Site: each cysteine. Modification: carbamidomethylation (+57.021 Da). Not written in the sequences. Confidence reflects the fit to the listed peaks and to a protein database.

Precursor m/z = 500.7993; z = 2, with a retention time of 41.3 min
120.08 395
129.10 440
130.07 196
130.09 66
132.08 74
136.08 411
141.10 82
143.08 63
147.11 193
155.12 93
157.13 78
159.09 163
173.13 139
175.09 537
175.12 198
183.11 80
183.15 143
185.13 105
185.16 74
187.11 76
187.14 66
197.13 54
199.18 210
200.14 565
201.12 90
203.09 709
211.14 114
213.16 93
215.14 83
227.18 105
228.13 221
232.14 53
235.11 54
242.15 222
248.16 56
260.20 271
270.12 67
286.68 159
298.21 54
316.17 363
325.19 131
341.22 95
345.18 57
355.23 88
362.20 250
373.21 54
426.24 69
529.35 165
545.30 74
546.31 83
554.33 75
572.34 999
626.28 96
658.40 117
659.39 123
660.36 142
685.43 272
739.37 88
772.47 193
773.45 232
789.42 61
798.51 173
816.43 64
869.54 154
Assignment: MALLPLNTK - tentative; or MAILPLNTK - tentative
I/L variants: identical fragment masses.
Measured neutral mass: 999.584 Da
What each peak is under the best match:
- y5, 572.34
- b2, 203.09
- a2, 175.09
- y1-18, 129.10
- b3, 316.17
- y6, 685.43
- y3, 362.20
- y1, 147.11
- y7, 798.51
- y5^2+, 286.68
- y8, 869.54
- int PLN, 325.19
- y5-18, 554.33
- int PLNT, 426.24
- y1-17, 130.09
- y3-17, 345.18
- y2, 248.16
- int ALL, 298.21

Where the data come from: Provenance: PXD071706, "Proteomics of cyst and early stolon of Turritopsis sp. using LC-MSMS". Recorded for this sample: organism: Turritopsis sp; material: early stolon; treatment: mechanical injury. Digestion of the proteins employed trypsin. Tandem mass spectra were obtained on LTQ Orbitrap by means of HCD fragmentation.